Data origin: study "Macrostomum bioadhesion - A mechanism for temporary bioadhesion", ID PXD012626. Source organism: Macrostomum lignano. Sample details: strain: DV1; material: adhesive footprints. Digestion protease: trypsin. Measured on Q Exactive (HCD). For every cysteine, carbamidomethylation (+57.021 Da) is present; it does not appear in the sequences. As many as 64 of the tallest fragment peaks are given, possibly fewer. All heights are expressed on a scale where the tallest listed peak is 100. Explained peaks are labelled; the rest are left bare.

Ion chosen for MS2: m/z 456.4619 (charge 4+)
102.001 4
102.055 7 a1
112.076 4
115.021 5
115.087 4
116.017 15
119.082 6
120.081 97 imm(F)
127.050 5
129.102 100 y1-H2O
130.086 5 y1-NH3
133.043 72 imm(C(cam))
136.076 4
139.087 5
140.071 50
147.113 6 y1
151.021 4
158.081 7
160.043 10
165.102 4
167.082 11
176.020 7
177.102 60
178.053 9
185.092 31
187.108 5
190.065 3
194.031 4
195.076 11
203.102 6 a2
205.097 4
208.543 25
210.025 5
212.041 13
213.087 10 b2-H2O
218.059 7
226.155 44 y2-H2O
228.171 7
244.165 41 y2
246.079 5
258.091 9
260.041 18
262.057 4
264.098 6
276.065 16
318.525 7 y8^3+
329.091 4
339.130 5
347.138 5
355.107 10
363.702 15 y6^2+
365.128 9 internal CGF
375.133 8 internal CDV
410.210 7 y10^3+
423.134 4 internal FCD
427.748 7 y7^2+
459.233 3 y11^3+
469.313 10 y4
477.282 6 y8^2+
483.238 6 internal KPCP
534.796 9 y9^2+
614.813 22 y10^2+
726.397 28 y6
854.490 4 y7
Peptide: ETCGFCDVKPCPKPK - 99%
PTMs: only the fixed ones
Explained intensity: 56%
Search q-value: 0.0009
Precursor neutral mass: 1821.818 Da
Stretches of unproven order: E1-G4, P10-C11, P12-K13